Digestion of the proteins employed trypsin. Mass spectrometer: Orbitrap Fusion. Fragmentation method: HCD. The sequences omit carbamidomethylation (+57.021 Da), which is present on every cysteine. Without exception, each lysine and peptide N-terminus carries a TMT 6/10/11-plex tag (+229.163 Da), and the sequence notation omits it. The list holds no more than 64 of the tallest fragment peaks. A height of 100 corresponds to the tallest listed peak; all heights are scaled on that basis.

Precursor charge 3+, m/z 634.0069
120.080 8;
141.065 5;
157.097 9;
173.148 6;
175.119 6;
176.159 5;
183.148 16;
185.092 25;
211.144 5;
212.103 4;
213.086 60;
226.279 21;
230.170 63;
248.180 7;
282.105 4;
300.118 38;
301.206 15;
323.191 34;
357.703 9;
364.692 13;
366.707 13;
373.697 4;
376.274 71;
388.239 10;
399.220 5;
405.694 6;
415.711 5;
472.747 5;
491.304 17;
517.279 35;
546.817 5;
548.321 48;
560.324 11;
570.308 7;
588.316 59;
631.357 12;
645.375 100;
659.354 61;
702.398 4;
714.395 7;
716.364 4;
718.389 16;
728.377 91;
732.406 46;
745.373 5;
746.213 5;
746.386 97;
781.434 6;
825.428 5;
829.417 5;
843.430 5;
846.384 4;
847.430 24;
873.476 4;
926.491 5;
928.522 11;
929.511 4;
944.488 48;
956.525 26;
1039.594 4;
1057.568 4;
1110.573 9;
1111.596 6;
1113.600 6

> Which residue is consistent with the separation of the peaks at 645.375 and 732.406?
Gap of 87.031 observed, consistent with residue mass 87.032 for serine (S).

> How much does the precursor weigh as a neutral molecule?
Neutral mass: 1898.999 Da; formula: (m/z − 1.00728) × 3.

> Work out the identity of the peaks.
376.27  y1 +K
491.30  y2 +D
548.32  y3 +G
645.38  y4 +P
323.19  y4 2+
732.41  y5 +S
366.71  y5 2+
847.43  y6 +D
944.49  y7 +P
472.75  y7 2+
1057.57  y8 +L
301.21  b1 +A
388.24  b2 +S
517.28  b3 +E
588.32  b4 +A
659.35  b5 +A
746.39  b6 +S
956.53  b8 +PL
714.40  y5-H2O
357.70  y5-H2O 2+
829.42  y6-H2O
415.71  y6-NH3 2+
570.31  b4-H2O
728.38  b6-H2O
825.43  b7-H2O
560.32  a4
631.36  a5
718.39  a6
928.52  a8
157.10  int SP-CO
183.15  int PL-CO
185.09  int SP
211.14  int PL
213.09  int PD
282.11  int PDS-H2O
300.12  int PDS
230.17  cleaved tag

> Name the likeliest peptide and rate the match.
ASEAASPLPDSPGDK
Reliability: confident
Lower-ranked matches: none found

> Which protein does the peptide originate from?
Tensin-3 (TNS3, Q68CZ2), residues 1144 to 1158.

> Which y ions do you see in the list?
y1, y2, y3, y4, y5, y6, y7 and y8.

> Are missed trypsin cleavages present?
Count: 0.

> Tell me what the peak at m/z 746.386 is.
m/z 746.386 = b6; the first 6 residues (ASEAAS), charge 1+.